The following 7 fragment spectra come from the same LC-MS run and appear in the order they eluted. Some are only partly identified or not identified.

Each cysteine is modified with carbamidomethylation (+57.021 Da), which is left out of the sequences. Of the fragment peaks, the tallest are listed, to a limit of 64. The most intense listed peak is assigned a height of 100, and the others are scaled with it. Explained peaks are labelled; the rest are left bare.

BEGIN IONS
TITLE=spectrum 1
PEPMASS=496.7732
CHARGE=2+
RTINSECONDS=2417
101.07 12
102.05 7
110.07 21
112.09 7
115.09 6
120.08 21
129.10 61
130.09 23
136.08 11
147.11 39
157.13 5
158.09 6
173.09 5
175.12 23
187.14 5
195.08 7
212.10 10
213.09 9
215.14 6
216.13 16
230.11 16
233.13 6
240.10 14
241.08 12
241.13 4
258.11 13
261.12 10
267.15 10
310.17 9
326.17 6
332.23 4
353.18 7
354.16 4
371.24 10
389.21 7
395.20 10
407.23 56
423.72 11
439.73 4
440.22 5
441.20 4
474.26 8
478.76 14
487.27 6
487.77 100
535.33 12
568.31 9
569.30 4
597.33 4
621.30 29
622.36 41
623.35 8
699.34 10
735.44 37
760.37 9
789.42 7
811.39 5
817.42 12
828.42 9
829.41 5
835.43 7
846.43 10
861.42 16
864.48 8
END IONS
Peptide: unidentified

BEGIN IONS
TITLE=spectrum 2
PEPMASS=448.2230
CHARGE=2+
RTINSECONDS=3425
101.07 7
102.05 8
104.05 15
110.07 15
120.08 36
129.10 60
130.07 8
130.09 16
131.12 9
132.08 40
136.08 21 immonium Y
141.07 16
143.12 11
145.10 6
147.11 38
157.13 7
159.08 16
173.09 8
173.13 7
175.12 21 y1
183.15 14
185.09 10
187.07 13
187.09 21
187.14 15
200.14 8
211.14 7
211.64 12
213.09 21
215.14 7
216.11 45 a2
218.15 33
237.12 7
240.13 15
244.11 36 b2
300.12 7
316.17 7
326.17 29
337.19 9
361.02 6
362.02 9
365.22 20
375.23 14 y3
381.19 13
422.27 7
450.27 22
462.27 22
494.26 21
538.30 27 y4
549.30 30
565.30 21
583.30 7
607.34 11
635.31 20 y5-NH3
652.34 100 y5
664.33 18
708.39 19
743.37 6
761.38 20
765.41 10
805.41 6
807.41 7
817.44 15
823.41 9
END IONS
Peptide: GWNYTVR
Match probability: 70%
Other possibilities: -
Probable co-eluting peptide: EKPIDPDSPFAK (3+, m/z 448.57): y1 147.11, y2 218.15, y3 365.22, y4 462.27, y5 549.30, b5 583.30, y6 664.33, y7 761.38

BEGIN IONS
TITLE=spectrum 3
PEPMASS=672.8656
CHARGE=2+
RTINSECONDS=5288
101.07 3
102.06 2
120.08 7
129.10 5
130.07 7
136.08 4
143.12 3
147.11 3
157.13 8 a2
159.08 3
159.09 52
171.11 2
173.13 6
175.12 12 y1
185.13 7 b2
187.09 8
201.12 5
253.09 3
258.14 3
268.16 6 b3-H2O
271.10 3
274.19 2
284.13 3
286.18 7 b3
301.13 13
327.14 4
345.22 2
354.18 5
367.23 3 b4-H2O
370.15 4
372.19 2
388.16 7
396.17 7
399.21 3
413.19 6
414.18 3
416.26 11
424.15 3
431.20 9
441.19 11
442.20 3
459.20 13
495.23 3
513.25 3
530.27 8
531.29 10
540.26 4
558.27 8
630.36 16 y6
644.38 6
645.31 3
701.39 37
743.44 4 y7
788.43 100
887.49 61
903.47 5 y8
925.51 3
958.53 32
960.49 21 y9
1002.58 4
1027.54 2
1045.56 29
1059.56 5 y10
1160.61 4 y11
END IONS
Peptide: AITVGCIPSIASR
Match probability: 95%
Other possibilities: -
Probable co-eluting peptide: GGWSAVSGLDAAVR (2+, m/z 673.35): y2 274.19, b3 301.13, y3 345.22, b4 388.16, y4 416.26, b5 459.20, y5 531.29, b6 558.27, y6 644.38, y7 701.39, y8 788.43, y9 887.49, y10 958.53, y11 1045.56

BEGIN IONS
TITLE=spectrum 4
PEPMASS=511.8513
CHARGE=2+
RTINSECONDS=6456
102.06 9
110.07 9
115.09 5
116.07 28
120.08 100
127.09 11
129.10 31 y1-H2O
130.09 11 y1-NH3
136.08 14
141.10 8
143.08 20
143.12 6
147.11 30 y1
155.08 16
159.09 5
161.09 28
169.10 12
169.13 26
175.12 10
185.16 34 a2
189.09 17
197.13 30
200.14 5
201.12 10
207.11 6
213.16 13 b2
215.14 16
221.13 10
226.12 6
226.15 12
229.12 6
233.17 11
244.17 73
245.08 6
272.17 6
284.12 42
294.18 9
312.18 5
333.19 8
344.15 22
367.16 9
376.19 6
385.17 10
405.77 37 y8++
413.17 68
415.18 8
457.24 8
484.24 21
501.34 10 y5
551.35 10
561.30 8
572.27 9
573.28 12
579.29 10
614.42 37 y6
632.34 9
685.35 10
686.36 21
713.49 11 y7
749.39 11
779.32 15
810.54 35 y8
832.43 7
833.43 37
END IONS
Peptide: LVPVLGLAIK
Match probability: 90%
Other possibilities: -
Probable co-eluting peptide: STFLDYFK (2+, m/z 510.75): b2 189.09, y2 294.18, y3 457.24, y4 572.27, y5 685.35, y6 832.43

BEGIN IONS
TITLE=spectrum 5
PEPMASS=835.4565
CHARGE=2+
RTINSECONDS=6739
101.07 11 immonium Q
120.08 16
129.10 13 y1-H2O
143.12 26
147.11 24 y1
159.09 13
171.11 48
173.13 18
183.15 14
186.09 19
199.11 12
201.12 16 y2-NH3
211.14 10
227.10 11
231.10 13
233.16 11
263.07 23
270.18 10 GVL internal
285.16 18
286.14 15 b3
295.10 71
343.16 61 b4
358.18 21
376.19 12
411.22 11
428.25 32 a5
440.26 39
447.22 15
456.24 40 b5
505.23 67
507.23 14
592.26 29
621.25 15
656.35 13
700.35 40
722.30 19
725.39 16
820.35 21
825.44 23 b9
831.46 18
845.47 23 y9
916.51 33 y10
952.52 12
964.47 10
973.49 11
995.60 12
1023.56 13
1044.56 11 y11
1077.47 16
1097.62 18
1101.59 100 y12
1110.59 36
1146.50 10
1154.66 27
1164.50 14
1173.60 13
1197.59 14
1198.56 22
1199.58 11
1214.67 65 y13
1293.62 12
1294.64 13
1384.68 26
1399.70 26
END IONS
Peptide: DGLGIIGQASEAGVLAAK
Match probability: 90%
Other possibilities: -
Probable co-eluting peptide: LFDALSANIADVPPAR (2+, m/z 835.45): b3 376.19, y4 440.26, b4 447.22, y7 725.39, y9 952.52, y10 1023.56, y11 1110.59

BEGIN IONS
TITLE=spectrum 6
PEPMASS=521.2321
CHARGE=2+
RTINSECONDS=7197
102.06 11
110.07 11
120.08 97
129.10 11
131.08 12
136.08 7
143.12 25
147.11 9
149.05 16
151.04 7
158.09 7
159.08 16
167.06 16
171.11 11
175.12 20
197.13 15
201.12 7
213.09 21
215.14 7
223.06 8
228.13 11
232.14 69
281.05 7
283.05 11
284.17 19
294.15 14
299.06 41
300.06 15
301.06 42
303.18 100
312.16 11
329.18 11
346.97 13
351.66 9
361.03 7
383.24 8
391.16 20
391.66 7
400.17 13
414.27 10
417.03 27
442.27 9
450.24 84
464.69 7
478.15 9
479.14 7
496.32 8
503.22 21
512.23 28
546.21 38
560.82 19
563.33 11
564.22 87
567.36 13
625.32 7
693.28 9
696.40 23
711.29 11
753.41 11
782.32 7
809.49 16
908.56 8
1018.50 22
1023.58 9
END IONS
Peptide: no peptide assigned
Part of the spectrum fits: TGLGIPDVLEAIVHK (3+, m/z 521.30): y1 147.11, b2 159.08, y2 284.17, b4 329.18, y3 383.24, b5 442.27, y4 496.32, y5 567.36, y6 696.40, b8 753.41, y7 809.49, y8 908.56, y9 1023.58

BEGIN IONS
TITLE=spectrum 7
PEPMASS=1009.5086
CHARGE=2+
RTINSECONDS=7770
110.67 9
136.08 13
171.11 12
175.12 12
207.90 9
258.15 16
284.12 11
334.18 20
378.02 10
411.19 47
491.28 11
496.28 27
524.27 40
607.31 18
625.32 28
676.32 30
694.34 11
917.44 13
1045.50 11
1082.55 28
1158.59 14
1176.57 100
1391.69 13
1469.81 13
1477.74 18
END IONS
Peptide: no reliable match

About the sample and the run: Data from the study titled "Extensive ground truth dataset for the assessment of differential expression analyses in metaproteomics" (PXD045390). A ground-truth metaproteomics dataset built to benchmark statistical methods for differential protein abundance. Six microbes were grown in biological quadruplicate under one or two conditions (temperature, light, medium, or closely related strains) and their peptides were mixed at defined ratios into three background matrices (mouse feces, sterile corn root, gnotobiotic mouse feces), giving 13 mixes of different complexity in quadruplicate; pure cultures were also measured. Digestion protease: trypsin. Tandem mass spectra were obtained on Orbitrap Exploris 480 by means of HCD fragmentation.